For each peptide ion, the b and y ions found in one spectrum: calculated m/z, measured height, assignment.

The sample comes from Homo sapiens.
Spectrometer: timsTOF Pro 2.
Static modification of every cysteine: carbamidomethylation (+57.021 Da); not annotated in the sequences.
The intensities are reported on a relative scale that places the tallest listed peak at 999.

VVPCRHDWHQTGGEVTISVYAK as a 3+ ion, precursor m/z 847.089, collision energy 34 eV
[658.309] 958 <b10^2+>
[745.386] 827 <y14^2+>
[830.376] 745 <b14^2+>
[838.426] 540 <y15^2+>
[864.414] 663 <b7>
[879.910] 958 <b15^2+>
[964.469] 999 <y17^2+>
[1050.494] 573 <b8>
[1123.599] 925 <y11>
[1171.061] 450 <y20^2+>
[1197.076] 753 <b21^2+>
[1224.647] 606 <y12>
[1352.706] 631 <y13>

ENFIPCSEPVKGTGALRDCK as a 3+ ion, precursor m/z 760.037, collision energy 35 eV
[307.143] 668 <y2>
[391.161] 614 <b3>
[651.353] 530 <y12^2+>
[759.391] 638 <y14^2+>
[887.932] 975 <y16^2+>
[944.474] 999 <y17^2+>
[1018.009] 909 <y18^2+>

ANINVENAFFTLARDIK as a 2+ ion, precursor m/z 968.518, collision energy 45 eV
[260.197] 434 <y2>
[299.171] 889 <b3>
[413.214] 599 <b4>
[512.283] 668 <b5>
[531.325] 758 <y4>
[602.362] 565 <y5>
[641.325] 999 <b6>
[715.446] 227 <y6>
[816.494] 620 <y7>
[963.562] 675 <y8>
[1110.631] 496 <y9>
[1181.668] 282 <y10>
[1295.711] 606 <y11>
[1424.753] 758 <y12>

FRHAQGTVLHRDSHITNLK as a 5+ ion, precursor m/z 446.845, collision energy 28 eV
[221.121] 558 <b3^2+>
[304.177] 606 <b2>
[320.669] 574 <b5^2+>
[374.240] 521 <y3>
[399.704] 680 <b7^2+>
[441.236] 786 <b3>
[464.248] 728 <y8^2+>
[475.287] 999 <y4>
[512.273] 680 <b4>
[588.372] 457 <y5>
[610.828] 468 <y10^2+>
[640.331] 462 <b5>
[652.360] 813 <b11^2+>
[667.370] 680 <y11^2+>
[709.874] 462 <b12^2+>
[753.390] 133 <b13^2+>
[798.401] 728 <b7>
[821.919] 489 <b14^2+>
[897.469] 229 <b8>
[1220.649] 404 <y10>

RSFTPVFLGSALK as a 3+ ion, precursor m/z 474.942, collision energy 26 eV
[260.197] 116 <y2>
[295.158] 671 <b5^2+>
[331.234] 864 <y3>
[391.209] 594 <b3>
[418.266] 459 <y4>
[466.284] 87 <y9^2+>
[475.287] 622 <y5>
[492.257] 999 <b4>
[588.372] 415 <y6>
[688.378] 507 <b6>
[735.440] 372 <y7>
[834.508] 309 <y8>
[835.446] 357 <b7>

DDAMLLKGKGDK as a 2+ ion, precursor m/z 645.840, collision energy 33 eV
[302.098] 650 <b3>
[319.161] 729 <y3>
[433.139] 338 <b4>
[504.278] 999 <y5>
[546.223] 370 <b5>
[632.373] 476 <y6>
[659.307] 365 <b6>
[745.457] 143 <y7>
[858.541] 486 <y8>
[972.518] 412 <b9>
[989.581] 48 <y9>
[1144.567] 433 <b11>

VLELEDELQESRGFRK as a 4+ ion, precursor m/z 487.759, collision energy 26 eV
[342.202] 837 <b3>
[375.722] 680 <y6^2+>
[440.243] 849 <y7^2+>
[455.286] 578 <b4>
[504.273] 957 <y8^2+>
[560.815] 999 <y9^2+>
[584.329] 367 <b5>
[625.336] 752 <y10^2+>
[682.849] 500 <y11^2+>
[699.356] 403 <b6>
[747.371] 777 <y12^2+>
[803.913] 686 <y13^2+>

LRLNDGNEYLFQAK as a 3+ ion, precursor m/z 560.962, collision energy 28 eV
[218.150] 252 <y2>
[270.192] 151 <b2>
[346.208] 252 <y3>
[383.277] 141 <b3>
[385.216] 322 <y6^2+>
[392.209] 262 <b7^2+>
[456.730] 606 <b8^2+>
[493.277] 302 <y4>
[497.319] 211 <b4>
[506.759] 312 <y8^2+>
[538.262] 53 <b9^2+>
[606.361] 999 <y5>
[612.346] 201 <b5>
[669.368] 546 <b6>
[706.346] 226 <y12^2+>
[767.886] 221 <b13^2+>
[769.424] 294 <y6>
[783.411] 440 <b7>
[784.397] 176 <y13^2+>
[898.467] 362 <y7>
[912.453] 498 <b8>
[1012.510] 138 <y8>
[1075.517] 204 <b9>
[1411.685] 201 <y12>